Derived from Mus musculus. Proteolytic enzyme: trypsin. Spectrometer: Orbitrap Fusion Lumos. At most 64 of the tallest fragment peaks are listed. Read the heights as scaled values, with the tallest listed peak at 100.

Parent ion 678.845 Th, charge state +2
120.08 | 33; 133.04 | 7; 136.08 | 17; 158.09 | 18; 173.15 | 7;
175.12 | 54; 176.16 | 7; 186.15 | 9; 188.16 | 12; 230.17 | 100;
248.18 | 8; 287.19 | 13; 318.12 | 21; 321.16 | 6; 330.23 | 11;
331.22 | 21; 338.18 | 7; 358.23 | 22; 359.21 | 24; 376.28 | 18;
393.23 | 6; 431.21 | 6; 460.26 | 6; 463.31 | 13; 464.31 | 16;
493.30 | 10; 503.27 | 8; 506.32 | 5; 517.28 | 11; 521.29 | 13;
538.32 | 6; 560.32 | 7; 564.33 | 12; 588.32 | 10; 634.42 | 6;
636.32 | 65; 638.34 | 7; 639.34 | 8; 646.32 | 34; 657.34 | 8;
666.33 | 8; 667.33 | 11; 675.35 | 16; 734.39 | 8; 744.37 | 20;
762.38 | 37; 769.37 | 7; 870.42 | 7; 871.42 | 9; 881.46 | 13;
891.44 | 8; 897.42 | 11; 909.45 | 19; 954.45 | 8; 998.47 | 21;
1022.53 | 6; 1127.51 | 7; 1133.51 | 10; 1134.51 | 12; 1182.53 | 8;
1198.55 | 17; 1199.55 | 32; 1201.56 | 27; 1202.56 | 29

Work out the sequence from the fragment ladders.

Precursor m/z = 678.845, charge = 2+, neutral mass = 1355.675 Da.

y-ion series, C-terminus onward, starting at 19.018 (water plus a proton):
y1 175.12: +156.10 = R
y? 769.37: +594.25 = a stretch that the mass alone does not identify
y? 897.42: +128.05 = a gap that could be Q, or A + G
y? 998.47: +101.05 = T
How far from the last y ion to MH+? 358.21 = E with the terminal +229.16

Reading the b ions from the N-terminus, with a proton (1.007) as the start:
b1 359.21: +358.20 = E with the terminal +229.16
b2 460.26: +101.05 = T
b3 517.28: +57.02 = G
b4 588.32: +71.04 = A
b5 675.35: +87.03 = S
b6 762.38: +87.03 = S
b7 909.45: +147.07 = F
b8 1022.53: +113.08 = L/I
From the last b ion to the whole peptide (MH+, less water): 316.14 = a gap that could be C(+57.02) + R

From b 1022.53, y 175.12 and the neutral mass: 160.04 = C(+57.02)

It matches (tmt)-ETGASSFLC(cam)R, which is 1355.671 Da by calculation. The ladders do not distinguish L from I.

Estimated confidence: 0.99
Interpreted peaks: 175.12: y1, 769.37: y6, 897.42: y8, 998.47: y9, 359.21: b1, 460.26: b2, 517.28: b3, 588.32: b4, 675.35: b5, 762.38: b6, 909.45: b7, 1022.53: b8, 158.09: y1-17, 318.12: y2-17, 431.21: y3-17, 657.34: b5-18, 744.37: b6-18, 891.44: b7-18, 331.22: a1, 560.32: a4, 734.39: a6, 881.46: a7, 120.08: imm(F), 133.04: imm(C(cam)), 230.17: cleaved tag